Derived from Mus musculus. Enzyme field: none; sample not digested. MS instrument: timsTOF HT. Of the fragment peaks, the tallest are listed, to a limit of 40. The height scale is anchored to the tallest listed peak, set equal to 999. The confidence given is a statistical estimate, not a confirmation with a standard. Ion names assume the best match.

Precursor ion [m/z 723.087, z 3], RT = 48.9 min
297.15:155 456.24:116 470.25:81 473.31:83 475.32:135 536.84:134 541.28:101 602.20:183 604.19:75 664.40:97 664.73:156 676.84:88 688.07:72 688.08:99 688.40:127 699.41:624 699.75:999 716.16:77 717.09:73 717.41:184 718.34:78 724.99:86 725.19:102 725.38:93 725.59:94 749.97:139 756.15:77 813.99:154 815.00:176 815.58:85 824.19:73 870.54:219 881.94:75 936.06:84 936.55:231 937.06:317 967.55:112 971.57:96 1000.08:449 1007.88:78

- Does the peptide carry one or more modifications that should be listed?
  Negative.

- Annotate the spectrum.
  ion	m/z
b4	297.15
internal-PGAML	470.25
y4	475.32
y9 2+	536.84
b6	541.28
y19 3+	699.41
y19 3+ 13C	699.75
prec-H2O 3+	717.09
prec-NH3 3+	717.41
y13 2+	749.97
y14 2+	813.99
y7	815.58
y15 2+	870.54
y16 2+	936.06
b18 2+	967.55
y17 2+	971.57
y18 2+	1000.08

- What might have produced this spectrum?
  APGAMLQIEALQEVLKKLKS (confidence 99%)